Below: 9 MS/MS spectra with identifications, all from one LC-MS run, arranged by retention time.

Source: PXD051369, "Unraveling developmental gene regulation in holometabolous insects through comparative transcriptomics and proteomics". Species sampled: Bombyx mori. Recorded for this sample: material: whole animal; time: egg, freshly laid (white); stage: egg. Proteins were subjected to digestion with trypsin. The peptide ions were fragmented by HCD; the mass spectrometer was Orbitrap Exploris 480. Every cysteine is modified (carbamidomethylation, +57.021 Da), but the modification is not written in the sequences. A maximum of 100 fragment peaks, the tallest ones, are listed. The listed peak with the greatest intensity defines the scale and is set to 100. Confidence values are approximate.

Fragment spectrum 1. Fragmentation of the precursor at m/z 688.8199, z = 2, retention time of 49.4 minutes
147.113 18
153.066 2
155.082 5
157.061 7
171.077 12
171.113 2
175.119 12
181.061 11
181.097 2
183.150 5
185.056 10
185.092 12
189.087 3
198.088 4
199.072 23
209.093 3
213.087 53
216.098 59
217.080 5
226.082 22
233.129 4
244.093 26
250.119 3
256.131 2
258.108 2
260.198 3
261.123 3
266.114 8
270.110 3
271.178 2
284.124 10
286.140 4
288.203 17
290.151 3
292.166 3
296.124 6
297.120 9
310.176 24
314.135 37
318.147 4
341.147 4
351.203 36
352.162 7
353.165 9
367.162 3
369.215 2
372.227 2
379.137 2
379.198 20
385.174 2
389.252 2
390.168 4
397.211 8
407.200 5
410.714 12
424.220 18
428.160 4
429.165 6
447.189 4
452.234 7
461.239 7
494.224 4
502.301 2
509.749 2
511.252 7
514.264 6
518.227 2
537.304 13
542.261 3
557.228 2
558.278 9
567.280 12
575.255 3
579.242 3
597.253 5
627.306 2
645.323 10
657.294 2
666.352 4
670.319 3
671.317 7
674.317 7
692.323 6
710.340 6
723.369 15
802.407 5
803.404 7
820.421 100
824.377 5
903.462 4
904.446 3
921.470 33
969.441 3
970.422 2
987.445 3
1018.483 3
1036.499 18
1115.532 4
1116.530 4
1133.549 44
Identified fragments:
mz,ion
147.11,y1
310.18,y2
424.22,y3
537.30,y4
666.35,y5
723.37,y6
820.42,y7
410.71,y7²⁺
921.47,y8
461.24,y8²⁺
1036.50,y9
1133.55,y10
567.28,y10²⁺
244.09,b2
341.15,b3
292.17,y2-H2O
802.41,y7-H2O
903.46,y8-H2O
904.45,y8-NH3
452.23,y8-H2O²⁺
1018.48,y9-H2O
509.75,y9-H2O²⁺
1115.53,y10-H2O
1116.53,y10-NH3
558.28,y10-H2O²⁺
226.08,b2-H2O
216.10,a2
155.08,int. PG
185.09,int. PD-CO
213.09,int. PD
256.13,int. TPG
266.11,int. PGE-H2O
284.12,int. PGE
296.12,int. PDT-H2O
314.14,int. PDT
385.17,int. TPGE
397.21,int. PGEI
511.25,int. PGEIN
597.25,int. PDTPGE
674.32,int. PGEINY
ID: NEPDTPGEINYK
Posterior probability: 0.99
Close rivals: none close
Monoisotopic mass: 1375.6256 Da
Error: -0.2 ppm
Matched intensity: 65%
Measured neutral mass: 1375.625 Da

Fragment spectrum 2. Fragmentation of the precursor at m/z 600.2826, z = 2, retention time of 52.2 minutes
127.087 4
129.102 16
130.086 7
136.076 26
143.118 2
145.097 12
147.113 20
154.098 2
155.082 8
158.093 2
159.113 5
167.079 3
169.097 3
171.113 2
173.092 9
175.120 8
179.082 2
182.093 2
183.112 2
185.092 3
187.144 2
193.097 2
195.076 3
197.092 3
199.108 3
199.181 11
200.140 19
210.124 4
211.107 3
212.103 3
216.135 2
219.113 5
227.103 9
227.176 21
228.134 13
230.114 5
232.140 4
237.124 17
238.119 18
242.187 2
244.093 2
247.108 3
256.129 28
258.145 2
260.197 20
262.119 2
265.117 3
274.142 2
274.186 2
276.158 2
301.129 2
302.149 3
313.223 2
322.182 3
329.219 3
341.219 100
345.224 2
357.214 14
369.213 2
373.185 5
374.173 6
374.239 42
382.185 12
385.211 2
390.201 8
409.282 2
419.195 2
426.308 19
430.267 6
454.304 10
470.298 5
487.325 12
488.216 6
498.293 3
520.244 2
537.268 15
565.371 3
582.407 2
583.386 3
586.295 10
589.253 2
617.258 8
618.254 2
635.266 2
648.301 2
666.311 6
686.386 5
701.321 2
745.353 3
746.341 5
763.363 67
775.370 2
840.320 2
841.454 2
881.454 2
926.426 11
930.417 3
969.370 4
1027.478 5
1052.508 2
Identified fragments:
mz,ion
147.11,y1
276.16,y2
390.20,y3
537.27,y4
666.31,y5
763.36,y6
382.19,y6²⁺
926.43,y7
1027.48,y8
173.09,b2
274.14,b3
129.10,y1-H2O
130.09,y1-NH3
258.15,y2-H2O
520.24,y4-NH3
648.30,y5-H2O
745.35,y6-H2O
746.34,y6-NH3
373.19,y6-H2O²⁺
155.08,b2-H2O
256.13,b3-H2O
419.20,b4-H2O
145.10,a2
374.17,int. PEF
488.22,int. PEFN
617.26,int. PEFNE
136.08,Y immonium
ID: ATTYPEFNEK
Posterior probability: 0.99
Close rivals: none close
Monoisotopic mass: 1198.5506 Da
Error: +0.0 ppm
Matched intensity: 37%
Protein's organism: Bombyx mori
Measured neutral mass: 1198.551 Da

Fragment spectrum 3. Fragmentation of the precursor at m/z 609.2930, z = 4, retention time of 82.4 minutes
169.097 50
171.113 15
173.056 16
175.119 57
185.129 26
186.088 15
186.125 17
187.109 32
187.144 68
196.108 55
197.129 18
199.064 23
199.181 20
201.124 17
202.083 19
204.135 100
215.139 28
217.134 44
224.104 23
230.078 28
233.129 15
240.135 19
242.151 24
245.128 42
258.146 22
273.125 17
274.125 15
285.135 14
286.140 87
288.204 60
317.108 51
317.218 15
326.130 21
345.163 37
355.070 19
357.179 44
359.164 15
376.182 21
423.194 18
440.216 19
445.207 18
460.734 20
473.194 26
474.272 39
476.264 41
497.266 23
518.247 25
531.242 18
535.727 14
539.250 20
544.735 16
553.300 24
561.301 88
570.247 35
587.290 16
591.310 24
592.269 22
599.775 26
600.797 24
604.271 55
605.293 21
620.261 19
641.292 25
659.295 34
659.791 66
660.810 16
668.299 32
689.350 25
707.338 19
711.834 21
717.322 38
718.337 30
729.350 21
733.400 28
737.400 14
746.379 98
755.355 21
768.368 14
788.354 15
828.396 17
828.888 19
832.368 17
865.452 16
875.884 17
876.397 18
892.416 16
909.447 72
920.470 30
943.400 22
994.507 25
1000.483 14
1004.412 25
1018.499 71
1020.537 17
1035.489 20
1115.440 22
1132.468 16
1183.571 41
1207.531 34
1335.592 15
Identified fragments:
mz,ion
204.14,y2
376.18,y4
539.25,y5
707.34,y7
920.47,y9
460.73,y9²⁺
1035.49,y10
518.25,y10²⁺
1207.53,y12
604.27,y12²⁺
1335.59,y13
668.30,y13²⁺
832.37,y16²⁺
875.88,y17²⁺
173.06,b2
286.14,b3
357.18,b4
1000.48,b10
186.13,y2-H2O
187.11,y2-NH3
592.27,y6-H2O
345.16,y7-H2O²⁺
659.30,y13-H2O²⁺
659.79,y13-NH3²⁺
553.30,b6-H2O
258.15,a3
230.08,int. GDG
242.15,int. GLA
317.11,int. SND
ID: DGLALTLSNDVQGDDGRPAYGDGK
Posterior probability: 0.99
Close rivals: none close
Monoisotopic mass: 2433.1408 Da
Error: +0.9 ppm
Matched intensity: 32%
Measured neutral mass: 2433.143 Da

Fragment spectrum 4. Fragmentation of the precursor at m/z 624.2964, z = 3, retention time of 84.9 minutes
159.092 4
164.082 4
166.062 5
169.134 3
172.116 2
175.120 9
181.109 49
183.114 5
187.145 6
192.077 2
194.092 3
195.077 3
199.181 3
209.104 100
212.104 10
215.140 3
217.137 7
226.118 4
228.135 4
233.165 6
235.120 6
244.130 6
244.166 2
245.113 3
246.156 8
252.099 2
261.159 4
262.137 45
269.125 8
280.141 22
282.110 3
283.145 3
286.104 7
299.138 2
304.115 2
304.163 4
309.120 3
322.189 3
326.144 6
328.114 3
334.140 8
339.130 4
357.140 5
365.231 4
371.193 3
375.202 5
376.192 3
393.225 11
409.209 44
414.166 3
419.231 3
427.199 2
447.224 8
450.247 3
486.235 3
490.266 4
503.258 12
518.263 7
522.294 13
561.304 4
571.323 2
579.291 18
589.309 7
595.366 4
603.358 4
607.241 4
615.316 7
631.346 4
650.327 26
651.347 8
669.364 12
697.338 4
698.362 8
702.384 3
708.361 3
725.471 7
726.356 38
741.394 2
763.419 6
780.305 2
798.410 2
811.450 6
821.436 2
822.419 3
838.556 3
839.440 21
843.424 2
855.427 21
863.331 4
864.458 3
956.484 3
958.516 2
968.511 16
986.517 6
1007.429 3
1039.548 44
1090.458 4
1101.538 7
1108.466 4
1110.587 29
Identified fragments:
mz,ion
175.12,y1
246.16,y2
375.20,y3
503.26,y4
650.33,y5
763.42,y6
864.46,y7
228.14,b2
1007.43,b8
1108.47,b9
486.24,y4-NH3
1090.46,b9-H2O
159.09,W immonium
ID: LNPHWDDETLFQEAR
Posterior probability: 0.90
Close rivals: none close
Monoisotopic mass: 1869.8646 Da
Error: +1.5 ppm
Matched intensity: 10%
Measured neutral mass: 1869.867 Da
Looks chimeric with: HAALGEFIFDK, charge 2, m/z 624.33; its peaks: b2 209.10, b3 280.14, b4 393.23, y3 409.21, b5 450.25, y4 522.29, b6 579.29, y5 669.36, b7 726.36, y6 798.41, b8 839.44, y7 855.43, y8 968.51, b9 986.52, y9 1039.55, b10 1101.54, y10 1110.59

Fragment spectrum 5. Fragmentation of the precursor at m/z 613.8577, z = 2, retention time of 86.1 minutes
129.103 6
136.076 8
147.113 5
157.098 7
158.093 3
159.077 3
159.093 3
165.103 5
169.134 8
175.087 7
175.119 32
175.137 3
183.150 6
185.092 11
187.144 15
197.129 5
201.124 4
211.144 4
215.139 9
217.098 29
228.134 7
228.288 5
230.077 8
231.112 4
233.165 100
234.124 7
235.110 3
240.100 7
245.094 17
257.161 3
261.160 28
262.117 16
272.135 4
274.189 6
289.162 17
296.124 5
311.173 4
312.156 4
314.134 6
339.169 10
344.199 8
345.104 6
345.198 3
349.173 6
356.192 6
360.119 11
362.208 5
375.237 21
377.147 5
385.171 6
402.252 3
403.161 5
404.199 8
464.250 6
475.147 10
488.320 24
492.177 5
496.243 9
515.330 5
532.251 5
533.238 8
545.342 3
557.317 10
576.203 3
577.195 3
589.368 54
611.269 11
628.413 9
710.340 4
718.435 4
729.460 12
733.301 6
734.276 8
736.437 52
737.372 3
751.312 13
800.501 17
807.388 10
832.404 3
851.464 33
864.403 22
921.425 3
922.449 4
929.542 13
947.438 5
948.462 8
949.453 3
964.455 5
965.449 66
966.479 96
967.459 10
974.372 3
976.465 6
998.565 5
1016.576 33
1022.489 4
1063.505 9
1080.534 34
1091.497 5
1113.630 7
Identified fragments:
mz,ion
175.12,y1
515.33,y4
628.41,y5
729.46,y6
800.50,y7
929.54,y8
1016.58,y9
1113.63,y10
557.32,y10²⁺
211.14,b2
158.09,y1-NH3
998.57,y9-H2O
183.15,a2
ID: IPSEATLINIR
Posterior probability: 0.85
Close rivals: something else (0.15)
Monoisotopic mass: 1225.7030 Da
Error: -1.8 ppm
Matched intensity: 13%
Protein's organism: Bombyx mori
Measured neutral mass: 1225.701 Da
Looks chimeric with: FNDDFTLTVR, charge 2, m/z 614.30; its peaks: b2 262.12, y2 274.19, y3 375.24, b3 377.15, y4 488.32, b4 492.18, y5 589.37, y6 736.44, y7 851.46, y9 1080.53

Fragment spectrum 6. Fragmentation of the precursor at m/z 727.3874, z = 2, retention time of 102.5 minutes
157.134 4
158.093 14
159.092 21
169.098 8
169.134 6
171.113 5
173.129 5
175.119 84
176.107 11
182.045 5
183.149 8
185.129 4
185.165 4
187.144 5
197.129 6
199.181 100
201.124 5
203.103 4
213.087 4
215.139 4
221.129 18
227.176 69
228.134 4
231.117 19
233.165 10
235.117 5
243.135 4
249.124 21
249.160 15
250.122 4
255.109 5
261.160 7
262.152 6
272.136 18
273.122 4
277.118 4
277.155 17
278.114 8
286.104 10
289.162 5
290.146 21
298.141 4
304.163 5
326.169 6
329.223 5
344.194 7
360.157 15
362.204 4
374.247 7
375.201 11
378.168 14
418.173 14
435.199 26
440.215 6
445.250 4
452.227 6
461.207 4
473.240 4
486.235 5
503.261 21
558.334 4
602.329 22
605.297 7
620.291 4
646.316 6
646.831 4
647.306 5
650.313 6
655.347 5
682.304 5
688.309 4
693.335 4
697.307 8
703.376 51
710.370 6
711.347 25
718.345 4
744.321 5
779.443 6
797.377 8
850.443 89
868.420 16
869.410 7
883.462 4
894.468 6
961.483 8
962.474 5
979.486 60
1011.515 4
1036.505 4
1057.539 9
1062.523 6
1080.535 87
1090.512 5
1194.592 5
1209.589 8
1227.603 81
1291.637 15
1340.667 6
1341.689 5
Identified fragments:
mz,ion
175.12,y1
304.16,y2
375.20,y3
503.26,y4
602.33,y5
703.38,y6
850.44,y7
979.49,y8
1080.54,y9
1227.60,y10
227.18,b2
374.25,b3
158.09,y1-NH3
486.24,y4-NH3
961.48,y8-H2O
1062.52,y9-H2O
1209.59,y10-H2O
605.30,y10-H2O²⁺
199.18,a2
173.13,int. TV-CO
201.12,int. TV
221.13,int. FT-CO
228.13,int. VQ
233.17,int. LF-CO
249.12,int. FT
261.16,int. LF
277.12,int. EF
360.16,int. FTE-H2O
378.17,int. FTE
ID: LLFTEFTVQAER
Posterior probability: 0.99
Close rivals: none close
Monoisotopic mass: 1452.7613 Da
Error: -0.7 ppm
Matched intensity: 61%
Measured neutral mass: 1452.760 Da

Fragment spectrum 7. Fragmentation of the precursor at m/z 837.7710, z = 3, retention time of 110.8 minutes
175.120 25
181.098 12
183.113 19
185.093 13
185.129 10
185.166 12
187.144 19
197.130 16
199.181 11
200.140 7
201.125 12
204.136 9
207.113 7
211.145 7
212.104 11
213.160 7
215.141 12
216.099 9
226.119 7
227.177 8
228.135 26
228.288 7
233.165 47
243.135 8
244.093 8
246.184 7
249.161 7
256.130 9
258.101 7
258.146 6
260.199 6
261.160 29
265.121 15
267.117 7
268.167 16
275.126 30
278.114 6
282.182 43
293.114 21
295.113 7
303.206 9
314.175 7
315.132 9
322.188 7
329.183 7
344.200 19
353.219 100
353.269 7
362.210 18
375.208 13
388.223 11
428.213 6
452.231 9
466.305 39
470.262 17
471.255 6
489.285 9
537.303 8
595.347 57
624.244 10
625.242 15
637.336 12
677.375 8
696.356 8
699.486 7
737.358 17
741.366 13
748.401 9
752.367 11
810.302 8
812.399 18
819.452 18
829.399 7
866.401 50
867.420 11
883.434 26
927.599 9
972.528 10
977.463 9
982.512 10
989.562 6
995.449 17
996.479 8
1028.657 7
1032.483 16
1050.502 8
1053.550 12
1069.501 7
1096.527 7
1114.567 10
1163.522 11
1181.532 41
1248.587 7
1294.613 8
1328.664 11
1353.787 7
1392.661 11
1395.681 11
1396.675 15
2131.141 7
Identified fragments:
mz,ion
204.14,y2
303.21,y3
537.30,y5
741.37,y7
812.40,y8
883.43,y9
982.51,y10
1053.55,y11
228.14,b2
375.21,b3
748.40,y8-CH4SO
866.40,y9-NH3
696.36,y15-NH3²⁺
829.40,b8-NH3
1328.66,b14-NH3
200.14,a2
ID: LNFVDVGTGSLGQGLAVAAGM(ox)AYVGK
Posterior probability: 0.90
Close rivals: none close
Monoisotopic mass: 2510.2839 Da
Error: +2.9 ppm
Matched intensity: 17%
Protein's organism: Bombyx mori
Measured neutral mass: 2510.291 Da

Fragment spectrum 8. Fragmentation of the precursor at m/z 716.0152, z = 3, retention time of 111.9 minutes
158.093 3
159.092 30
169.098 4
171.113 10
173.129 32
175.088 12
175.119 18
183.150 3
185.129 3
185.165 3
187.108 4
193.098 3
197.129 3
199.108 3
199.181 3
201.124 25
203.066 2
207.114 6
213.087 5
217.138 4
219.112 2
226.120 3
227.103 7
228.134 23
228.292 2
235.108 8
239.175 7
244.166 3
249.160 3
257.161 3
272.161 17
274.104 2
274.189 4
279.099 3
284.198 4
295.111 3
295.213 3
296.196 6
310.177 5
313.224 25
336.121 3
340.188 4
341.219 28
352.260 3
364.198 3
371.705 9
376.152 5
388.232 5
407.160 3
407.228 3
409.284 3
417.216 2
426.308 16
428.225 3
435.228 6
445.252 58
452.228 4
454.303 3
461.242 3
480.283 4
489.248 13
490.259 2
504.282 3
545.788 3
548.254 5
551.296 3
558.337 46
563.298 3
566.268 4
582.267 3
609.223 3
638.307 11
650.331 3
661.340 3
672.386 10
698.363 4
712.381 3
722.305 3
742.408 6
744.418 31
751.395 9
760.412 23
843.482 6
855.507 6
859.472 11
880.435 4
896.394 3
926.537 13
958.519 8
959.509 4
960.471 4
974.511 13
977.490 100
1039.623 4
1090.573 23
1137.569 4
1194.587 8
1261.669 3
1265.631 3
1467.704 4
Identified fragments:
mz,ion
175.12,y1
274.19,y2
388.23,y3
445.25,y4
558.34,y5
760.41,y6
859.47,y7
974.51,y8
1137.57,y9
1194.59,y10
1265.63,y11
1467.70,y13
201.12,b2
272.16,b3
435.23,b4
566.27,b5
158.09,y1-NH3
257.16,y2-NH3
428.23,y4-NH3
417.22,b4-H2O
548.25,b5-H2O
661.34,b6-H2O
173.13,a2
244.17,a3
407.23,a4
274.10,int. SDA
336.12,int. GYD
407.16,int. DAGY
159.09,W immonium
ID: SLAYMLSDAGYDVW(ox)LGNVR
Posterior probability: 0.99
Close rivals: none close
Monoisotopic mass: 2145.0201 Da
Error: +1.7 ppm
Matched intensity: 39%
Protein's organism: Bombyx mori
Measured neutral mass: 2145.024 Da

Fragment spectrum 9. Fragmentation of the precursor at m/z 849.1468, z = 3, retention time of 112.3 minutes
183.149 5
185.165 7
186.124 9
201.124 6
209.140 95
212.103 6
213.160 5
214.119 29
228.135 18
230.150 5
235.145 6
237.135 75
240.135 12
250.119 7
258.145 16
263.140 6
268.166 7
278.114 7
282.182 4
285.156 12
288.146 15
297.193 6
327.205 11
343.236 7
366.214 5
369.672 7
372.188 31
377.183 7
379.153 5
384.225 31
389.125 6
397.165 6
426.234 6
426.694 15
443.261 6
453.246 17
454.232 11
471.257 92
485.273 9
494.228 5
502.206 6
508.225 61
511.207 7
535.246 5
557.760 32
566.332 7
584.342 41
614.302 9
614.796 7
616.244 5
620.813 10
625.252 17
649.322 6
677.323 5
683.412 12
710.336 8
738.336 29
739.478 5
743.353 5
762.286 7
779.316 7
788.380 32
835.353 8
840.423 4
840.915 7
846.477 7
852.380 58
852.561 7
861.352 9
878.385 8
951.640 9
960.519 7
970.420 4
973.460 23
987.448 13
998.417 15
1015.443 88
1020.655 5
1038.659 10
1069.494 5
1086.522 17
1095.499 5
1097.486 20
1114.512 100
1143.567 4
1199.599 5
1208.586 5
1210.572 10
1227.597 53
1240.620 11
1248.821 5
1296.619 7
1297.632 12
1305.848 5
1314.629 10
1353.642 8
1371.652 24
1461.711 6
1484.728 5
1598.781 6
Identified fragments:
mz,ion
788.38,y7
973.46,y9
1086.52,y10
1143.57,y11
1240.62,y12
620.81,y12²⁺
1297.63,y13
649.32,y13²⁺
960.52,y19²⁺
739.48,b7
852.56,b8
951.64,b9
1038.66,b10
201.12,y2-NH3
282.18,b3-NH3
1020.66,b10-H2O
ID: KLGIVDLLVSPLGPGLGQPEENTAK
Posterior probability: 0.90
Close rivals: none close
Monoisotopic mass: 2544.4163 Da
Error: +0.9 ppm
Matched intensity: 11%
Protein's organism: Bombyx mori
Measured neutral mass: 2544.419 Da